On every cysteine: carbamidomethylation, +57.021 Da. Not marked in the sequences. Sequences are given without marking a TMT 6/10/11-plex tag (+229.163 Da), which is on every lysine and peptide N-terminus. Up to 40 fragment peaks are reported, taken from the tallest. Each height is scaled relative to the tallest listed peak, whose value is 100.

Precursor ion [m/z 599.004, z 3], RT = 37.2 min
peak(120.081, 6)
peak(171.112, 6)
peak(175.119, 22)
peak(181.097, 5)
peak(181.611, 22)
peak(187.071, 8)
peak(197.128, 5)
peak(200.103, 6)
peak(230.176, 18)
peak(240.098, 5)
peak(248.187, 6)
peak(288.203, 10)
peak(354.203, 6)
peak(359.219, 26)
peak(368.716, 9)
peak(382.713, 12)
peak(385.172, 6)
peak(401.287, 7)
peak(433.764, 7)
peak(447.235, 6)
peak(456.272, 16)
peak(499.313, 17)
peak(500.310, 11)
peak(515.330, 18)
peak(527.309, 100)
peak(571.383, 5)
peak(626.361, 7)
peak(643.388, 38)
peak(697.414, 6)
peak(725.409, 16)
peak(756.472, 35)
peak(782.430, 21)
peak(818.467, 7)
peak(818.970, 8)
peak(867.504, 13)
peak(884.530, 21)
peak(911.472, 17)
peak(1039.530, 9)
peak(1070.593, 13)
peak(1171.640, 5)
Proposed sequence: EPAPTGEQLQNILR
Est. probability: 0.99
Modifications: only the fixed ones
Calculated monoisotopic mass: 1793.9839 Da
Matched intensity: 66%
Bond coverage: 11 of 13
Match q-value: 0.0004
Protein: Putative NAD(P)H nitroreductase YdjA (ydjA, P0ACY2)
Position in protein: 18-31
Measured neutral mass: 1793.990 Da
Peptide ends: one end was not made by the enzyme
Order taken from the database: E1-A3
Assigned peaks: {"527.309": "b3", "643.388": "y5", "756.472": "y6", "175.119": "y1", "884.530": "y7", "782.430": "b6", "515.330": "y4", "911.472": "b7", "499.313": "a3", "725.409": "b5", "867.504": "y7-NH3", "1070.593": "y9", "288.203": "y2", "1039.530": "b8", "187.071": "internal-GE", "401.287": "y3", "626.361": "y5-NH3", "385.172": "internal-PTGE", "1171.640": "y10"}

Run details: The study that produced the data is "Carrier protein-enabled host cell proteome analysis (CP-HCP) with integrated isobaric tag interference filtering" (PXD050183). Sampled organism(s): Escherichia coli. Conditions of this sample: strain: DH5-alpha; material: cell lysate digest; medium: LB broth. The peptides come from proteins digested with trypsin. Peptides were fragmented with HCD and the spectra were recorded on Orbitrap Fusion.